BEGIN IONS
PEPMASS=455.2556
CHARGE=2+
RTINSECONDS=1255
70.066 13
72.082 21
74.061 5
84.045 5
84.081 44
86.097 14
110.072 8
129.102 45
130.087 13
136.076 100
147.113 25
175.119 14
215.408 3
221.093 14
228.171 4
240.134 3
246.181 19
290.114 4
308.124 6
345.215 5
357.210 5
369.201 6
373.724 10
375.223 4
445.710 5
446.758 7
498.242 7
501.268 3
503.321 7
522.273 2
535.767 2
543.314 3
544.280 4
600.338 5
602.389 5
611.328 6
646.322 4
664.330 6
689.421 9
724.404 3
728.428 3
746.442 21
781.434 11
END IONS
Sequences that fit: {"YGSVKEVK": "99%"}
Molecular formula: C41H68N10O13 | Mass error: -0.1 ppm | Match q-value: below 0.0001 | Measured neutral mass: 908.497 Da
Interpreted peaks:
m/z 72.082: immonium V
m/z 84.045: immonium E-H2O
m/z 84.081: immonium K-NH3
m/z 129.102: y1-H2O
m/z 130.087: y1-NH3
m/z 136.076: immonium Y
m/z 147.113: y1
m/z 221.093: b2
m/z 228.171: y2-H2O
m/z 246.181: y2
m/z 290.114: b3-H2O
m/z 308.124: b3
m/z 345.215: y6 2+
m/z 357.210: y3-H2O
m/z 373.724: y7 2+
m/z 375.223: y3
m/z 503.321: y4
m/z 602.389: y5
m/z 646.322: b6-H2O
m/z 664.330: b6
m/z 689.421: y6
m/z 728.428: y7-H2O
m/z 746.442: y7

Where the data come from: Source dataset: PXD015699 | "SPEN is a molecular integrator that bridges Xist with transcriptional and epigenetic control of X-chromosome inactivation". In terms of species, the sample is from Mus musculus. The sample: material: nuclear extract; extract: GFP-trap immunoprecipitate. Peptides were generated by digestion with trypsin. Instrument and fragmentation method: Q Exactive HF-X, HCD.